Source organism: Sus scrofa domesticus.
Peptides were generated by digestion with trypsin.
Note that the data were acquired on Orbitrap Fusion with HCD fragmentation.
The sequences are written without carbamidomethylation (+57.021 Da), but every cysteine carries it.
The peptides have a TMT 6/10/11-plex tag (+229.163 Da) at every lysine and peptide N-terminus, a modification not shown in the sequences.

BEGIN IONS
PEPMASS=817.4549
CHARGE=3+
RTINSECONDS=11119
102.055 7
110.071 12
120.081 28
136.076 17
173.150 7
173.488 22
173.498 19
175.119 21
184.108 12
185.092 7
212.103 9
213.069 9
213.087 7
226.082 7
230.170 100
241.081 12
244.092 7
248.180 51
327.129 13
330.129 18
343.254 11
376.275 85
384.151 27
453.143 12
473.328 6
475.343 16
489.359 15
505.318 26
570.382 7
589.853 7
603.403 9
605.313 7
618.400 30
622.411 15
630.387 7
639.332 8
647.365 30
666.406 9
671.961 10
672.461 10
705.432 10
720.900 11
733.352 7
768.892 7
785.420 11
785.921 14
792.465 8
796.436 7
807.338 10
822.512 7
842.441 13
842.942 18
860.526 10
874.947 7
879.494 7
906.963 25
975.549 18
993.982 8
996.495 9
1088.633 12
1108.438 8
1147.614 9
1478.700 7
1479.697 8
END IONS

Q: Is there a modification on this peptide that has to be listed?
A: Modifications to report: none.

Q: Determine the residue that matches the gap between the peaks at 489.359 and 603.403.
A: The gap equals 114.044 and corresponds to asparagine (N), which has a residue mass of 114.043.

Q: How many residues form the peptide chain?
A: A total of 15 residues.

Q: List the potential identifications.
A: {"MSEDDWDKVIAVNLK": "99%"}

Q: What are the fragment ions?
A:
- tag ion, 230.170
- y1, 376.275
- y2, 489.359
- b5, 807.338
- y8^2+ iso1, 672.461
- y8^2+, 671.961
- y3, 603.403
- b7, 1108.438
- b11^2+, 874.947
- b8^2+, 733.352
- y10^2+, 822.512
- imm(E), 102.055

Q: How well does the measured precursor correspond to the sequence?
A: Referenced to the computed m/z of 817.4571, the error is -2.7 ppm.

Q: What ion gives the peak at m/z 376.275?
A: m/z: 376.275 | Ion: y1 | Description: the last residue (K), charge 1+

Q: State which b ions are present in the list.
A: b5, b7, b8 and b11.